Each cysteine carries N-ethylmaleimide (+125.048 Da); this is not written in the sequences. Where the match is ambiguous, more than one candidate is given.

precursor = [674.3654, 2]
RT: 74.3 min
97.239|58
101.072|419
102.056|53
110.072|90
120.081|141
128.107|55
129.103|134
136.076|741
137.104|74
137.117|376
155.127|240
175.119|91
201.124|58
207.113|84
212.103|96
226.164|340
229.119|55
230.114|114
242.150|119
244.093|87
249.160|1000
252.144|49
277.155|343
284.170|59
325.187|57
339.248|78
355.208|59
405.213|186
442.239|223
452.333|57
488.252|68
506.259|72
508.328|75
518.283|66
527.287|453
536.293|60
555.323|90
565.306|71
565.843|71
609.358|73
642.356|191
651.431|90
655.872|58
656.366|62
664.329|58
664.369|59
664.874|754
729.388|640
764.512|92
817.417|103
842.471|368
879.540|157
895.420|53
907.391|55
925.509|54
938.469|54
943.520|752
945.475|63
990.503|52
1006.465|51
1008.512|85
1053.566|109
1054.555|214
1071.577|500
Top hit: YLQTLSSISAEK[+8.0142] (prob. 99%)
Calculated monoisotopic mass: 1346.7173 Da
Precursor mass error: -0.8 ppm
Intensity explained: 68%
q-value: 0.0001
From protein: Mec2 (Mec2, Q9VWL0)
Precursor neutral mass: 1346.716 Da
Order taken from the database: Y1-L2
What each peak is: 101.072 -> Q immonium, 102.056 -> E immonium, 136.076 -> Y immonium, 137.117 -> y_1-H2O, 155.127 -> y_1, 201.124 -> int(LS), 212.103 -> int(QT-H2O), 230.114 -> int(QT), 242.150 -> int(LQ), 249.160 -> a_2, 277.155 -> b_2, 284.170 -> y_2, 355.208 -> y_3, 405.213 -> b_3, 442.239 -> y_4, 488.252 -> b_4-H2O, 506.259 -> b_4, 527.287 -> y_10-H2O^2, 536.293 -> y_10^2, 555.323 -> y_5, 642.356 -> y_6, 729.388 -> y_7, 842.471 -> y_8, 925.509 -> y_9-H2O, 943.520 -> y_9, 1053.566 -> y_10-H2O, 1054.555 -> y_10-NH3, 1071.577 -> y_10

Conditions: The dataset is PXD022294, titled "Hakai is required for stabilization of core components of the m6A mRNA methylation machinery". The sample is from Drosophila melanogaster. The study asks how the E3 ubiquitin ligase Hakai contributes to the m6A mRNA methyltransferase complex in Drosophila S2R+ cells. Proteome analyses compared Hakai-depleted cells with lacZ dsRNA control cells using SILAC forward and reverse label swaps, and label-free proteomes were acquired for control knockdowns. Sample details: strain: S2R+; material: cells; silac mix: Hakai knockdown (heavy) vs lacZ control knockdown (light), forward. Protease for the digest: trypsin. For these measurements the instrument was Q Exactive Plus and fragmentation was done by HCD.